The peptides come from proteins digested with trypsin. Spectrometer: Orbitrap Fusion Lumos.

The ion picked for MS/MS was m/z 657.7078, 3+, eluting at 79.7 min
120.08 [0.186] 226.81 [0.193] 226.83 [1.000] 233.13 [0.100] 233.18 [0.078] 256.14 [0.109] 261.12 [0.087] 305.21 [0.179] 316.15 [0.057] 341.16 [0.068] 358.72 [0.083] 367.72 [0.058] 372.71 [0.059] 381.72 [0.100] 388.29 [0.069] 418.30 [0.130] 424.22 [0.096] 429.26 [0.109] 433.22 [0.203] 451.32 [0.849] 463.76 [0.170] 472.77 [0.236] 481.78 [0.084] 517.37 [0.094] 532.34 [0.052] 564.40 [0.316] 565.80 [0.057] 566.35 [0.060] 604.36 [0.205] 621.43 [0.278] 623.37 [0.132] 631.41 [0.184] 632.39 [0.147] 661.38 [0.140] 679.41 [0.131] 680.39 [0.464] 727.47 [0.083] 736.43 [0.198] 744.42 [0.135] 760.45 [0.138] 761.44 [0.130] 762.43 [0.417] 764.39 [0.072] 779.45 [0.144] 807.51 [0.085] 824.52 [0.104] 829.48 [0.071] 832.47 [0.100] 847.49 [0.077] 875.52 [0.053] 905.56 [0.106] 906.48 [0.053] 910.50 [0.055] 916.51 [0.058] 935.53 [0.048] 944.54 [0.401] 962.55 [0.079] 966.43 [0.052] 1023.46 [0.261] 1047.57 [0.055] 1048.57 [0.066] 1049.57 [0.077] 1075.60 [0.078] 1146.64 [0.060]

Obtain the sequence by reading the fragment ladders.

The precursor has m/z 657.7078 and charge 3+, which gives a neutral mass of 1970.102 Da.

y ions read from the C-terminal end; the starting point is water plus a proton (19.018):
y1 451.32: +432.30 = K(+304.21)
y2 566.35: +115.03 = D
y3 623.37: +57.02 = G
y4 680.39: +57.02 = G
y5 779.45: +99.06 = V
y6 910.50: +131.05 = M
Gap from the last y ion to MH+: 1060.61 = a gap, not read here

Start at 1.007 (a proton) and follow the b series from the N-terminus:
b? 604.36: +603.35 = a gap consistent with L/I + W, after taking off the terminal +304.21
b? 661.38: +57.02 = G
b? 762.43: +101.05 = T
b? 875.52: +113.09 = L/I
b? 962.55: +87.03 = S

Given the precursor mass, the b ion at 962.55 and the y ion at 910.50 break bonds that are 99.07 apart: V

Together the steps give [gap 603.35]GTLSVMVGGDK(+304.21), with each open stretch written as its mass. Leu and Ile weigh the same, so both are written L.

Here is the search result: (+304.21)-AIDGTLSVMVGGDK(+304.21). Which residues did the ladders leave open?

The gap of 603.35 is (+304.21)-AID, calculated 603.355.
Its calculated mass is 1970.100 Da, and the precursor gives 1970.102.

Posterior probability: 98%
Peaks accounted for: y1 at 451.32, y4 at 680.39, b5 at 762.43, b7-H2O at 944.54, b3 at 604.36, whole tag at 305.21, y5 at 779.45, b4 at 661.38, b5-H2O at 744.42, y3 at 623.37, y5-H2O at 761.44, y5-NH3(2+) at 381.72, b7 at 962.55, y2 at 566.35, y6 at 910.50, b6 at 875.52
Apparently also in the isolation window: (+304.21)-IGGVESLDAPYLK(+304.21), 3+, precursor 657.39. Ions: b3 at 532.34, y2 at 564.40, b4 at 631.41, y3 at 727.47, b5 at 760.45, y4 at 824.52, b6 at 847.49, b8 at 1075.60, b9 at 1146.64